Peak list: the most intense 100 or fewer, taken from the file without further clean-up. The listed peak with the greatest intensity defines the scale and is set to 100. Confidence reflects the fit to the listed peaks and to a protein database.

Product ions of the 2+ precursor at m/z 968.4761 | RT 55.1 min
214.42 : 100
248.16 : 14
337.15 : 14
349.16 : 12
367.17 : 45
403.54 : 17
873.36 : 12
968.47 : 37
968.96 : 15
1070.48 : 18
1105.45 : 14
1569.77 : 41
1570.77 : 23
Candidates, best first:
#1 TQHPYQLSDYNDLITK, 0.60
Measured neutral mass: 1934.938 Da
Fragment assignments: y2 (248.16), b3-H2O (349.16), b3 (367.17), precursor^2 (968.47), b9 (1070.48), y13 (1569.77), y13 13C (1570.77)

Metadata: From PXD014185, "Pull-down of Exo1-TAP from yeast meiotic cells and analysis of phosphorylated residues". Species sampled: Saccharomyces cerevisiae. Recorded for this sample: strain: VBD2070; material: meiotic cells; genotype: ndt80 deletion, Exo1-TAP, inducible CDC5; treatment: CDC5 induction; time: 8 h 15 min in meiosis (1 h 15 min after CDC5 induction); medium: sporulation medium; extract: Exo1-TAP pull-down, excised gel band. Protease: trypsin. Which instrument and fragmentation? Q Exactive HF-X and HCD.